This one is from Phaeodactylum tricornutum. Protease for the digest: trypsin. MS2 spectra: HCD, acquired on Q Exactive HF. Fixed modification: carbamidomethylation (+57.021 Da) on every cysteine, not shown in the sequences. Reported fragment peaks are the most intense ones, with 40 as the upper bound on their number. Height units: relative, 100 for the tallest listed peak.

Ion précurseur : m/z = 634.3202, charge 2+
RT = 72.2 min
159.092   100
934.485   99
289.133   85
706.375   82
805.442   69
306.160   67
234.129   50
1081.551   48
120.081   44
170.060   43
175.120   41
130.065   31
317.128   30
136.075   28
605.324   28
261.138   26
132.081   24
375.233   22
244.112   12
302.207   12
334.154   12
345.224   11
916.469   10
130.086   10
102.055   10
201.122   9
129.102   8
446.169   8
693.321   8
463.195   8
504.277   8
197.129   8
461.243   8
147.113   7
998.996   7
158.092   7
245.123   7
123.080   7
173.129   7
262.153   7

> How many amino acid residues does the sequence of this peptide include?
10 residues in total.

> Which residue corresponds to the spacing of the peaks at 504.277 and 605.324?
Spacing 101.047 -> threonine (T), residue mass 101.048.

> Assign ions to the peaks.
159.09 -> imm W, 934.49 -> y8, 706.38 -> y6, 805.44 -> y7, 306.16 -> a2, 1081.55 -> y9, 120.08 -> imm F, 175.12 -> y1, 605.32 -> y5, 375.23 -> y3, 334.15 -> b2, 916.47 -> y8-H2O, 102.06 -> imm E, 201.12 -> int VT, 463.20 -> b3, 504.28 -> y4, 158.09 -> y1-NH3, 245.12 -> y2-NH3, 173.13 -> int VT-CO, 262.15 -> y2

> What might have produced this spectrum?
WFEVTTELSR (prob. 99%)

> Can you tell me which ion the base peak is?
The peak at m/z 159.092 comes from imm W, that is, the immonium ion of tryptophan.

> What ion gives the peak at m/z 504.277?
The peak at m/z 504.277 is y4: the last 4 residues (ELSR), charge 1+.